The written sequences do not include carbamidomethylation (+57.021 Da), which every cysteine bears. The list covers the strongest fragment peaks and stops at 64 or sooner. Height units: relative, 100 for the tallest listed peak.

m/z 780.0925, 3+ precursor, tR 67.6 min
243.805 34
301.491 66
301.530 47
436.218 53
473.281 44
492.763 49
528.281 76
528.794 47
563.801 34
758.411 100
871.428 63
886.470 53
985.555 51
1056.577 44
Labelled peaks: 473.28: y4 | 758.41: y7 | 886.47: y8 | 1056.58: y10 | 528.79: y10^2
Call: GVPCLTTVQALAAAVQGIDALNR
Match probability: 0.60

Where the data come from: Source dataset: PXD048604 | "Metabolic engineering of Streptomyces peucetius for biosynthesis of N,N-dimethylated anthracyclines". In terms of species, the sample is from Streptomyces peucetius subsp. caesius. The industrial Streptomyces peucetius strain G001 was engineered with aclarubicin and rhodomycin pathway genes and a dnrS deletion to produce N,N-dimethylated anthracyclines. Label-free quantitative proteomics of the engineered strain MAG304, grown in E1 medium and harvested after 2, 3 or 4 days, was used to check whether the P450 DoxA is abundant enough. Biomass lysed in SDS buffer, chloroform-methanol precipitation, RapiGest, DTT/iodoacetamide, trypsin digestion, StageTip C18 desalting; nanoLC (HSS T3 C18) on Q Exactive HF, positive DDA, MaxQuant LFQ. The peptides come from proteins digested with trypsin. Recorded with HCD fragmentation (instrument: Q Exactive HF).